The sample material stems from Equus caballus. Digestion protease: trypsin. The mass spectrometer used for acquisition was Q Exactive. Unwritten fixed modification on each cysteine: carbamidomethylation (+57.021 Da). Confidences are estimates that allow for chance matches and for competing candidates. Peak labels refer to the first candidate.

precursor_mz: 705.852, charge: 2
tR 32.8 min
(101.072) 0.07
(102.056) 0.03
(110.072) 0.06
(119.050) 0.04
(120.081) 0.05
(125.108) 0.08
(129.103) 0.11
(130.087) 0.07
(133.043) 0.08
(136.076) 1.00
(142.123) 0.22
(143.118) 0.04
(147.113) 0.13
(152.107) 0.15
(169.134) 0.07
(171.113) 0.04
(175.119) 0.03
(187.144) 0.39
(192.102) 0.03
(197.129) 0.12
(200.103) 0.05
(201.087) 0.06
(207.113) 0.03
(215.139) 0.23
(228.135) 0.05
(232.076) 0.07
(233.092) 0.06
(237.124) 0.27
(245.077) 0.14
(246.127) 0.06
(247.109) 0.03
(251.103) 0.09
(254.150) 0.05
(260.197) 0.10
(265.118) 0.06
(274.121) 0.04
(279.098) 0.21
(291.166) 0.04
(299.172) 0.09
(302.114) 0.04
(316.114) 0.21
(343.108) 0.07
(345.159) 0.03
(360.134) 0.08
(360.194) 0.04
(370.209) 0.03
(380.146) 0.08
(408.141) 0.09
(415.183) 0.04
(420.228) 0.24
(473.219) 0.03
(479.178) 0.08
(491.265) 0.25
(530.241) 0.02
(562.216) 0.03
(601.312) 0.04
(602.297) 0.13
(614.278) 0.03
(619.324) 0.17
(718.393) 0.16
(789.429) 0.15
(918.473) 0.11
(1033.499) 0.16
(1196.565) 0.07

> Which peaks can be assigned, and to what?
147.113 (y1), 260.197 (y2), 420.228 (y3), 491.265 (y4), 619.324 (y5), 718.393 (y6), 789.429 (y7), 918.473 (y8), 1033.499 (y9), 1196.565 (y10), 215.139 (b2), 129.103 (y1-H2O), 130.087 (y1-NH3), 602.297 (y5-NH3), 197.129 (b2-H2O), 360.194 (b3-H2O), 187.144 (a2), 143.118 (int. AV-CO), 171.113 (int. AV), 200.103 (int. QA), 201.087 (int. EA), 228.135 (int. VQ), 232.076 (int. AC), 237.124 (int. TY-CO), 245.077 (int. DE), 246.127 (int. CL-CO), 247.109 (int. TY-H2O), 251.103 (int. YD-CO), 265.118 (int. TY), 274.121 (int. CL), 279.098 (int. YD), 299.172 (int. AVQ), 316.114 (int. DEA), 345.159 (int. ACL), 360.134 (int. QAC), 370.209 (int. AVQA), 380.146 (int. TYD), 408.141 (int. YDE), 415.183 (int. DEAV), 473.219 (int. QACL), 479.178 (int. YDEA), 101.072 (imm Q), 102.056 (imm E), 133.043 (imm C(cam)), 136.076 (imm Y)

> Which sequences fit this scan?
LTYDEAVQACLK - high

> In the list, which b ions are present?
b2.

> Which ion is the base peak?
m/z 136.076, ion imm Y, the immonium ion of tyrosine.

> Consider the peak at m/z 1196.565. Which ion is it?
m/z 1196.565, ion y10, the last 10 residues (YDEAVQACLK), charge 1+.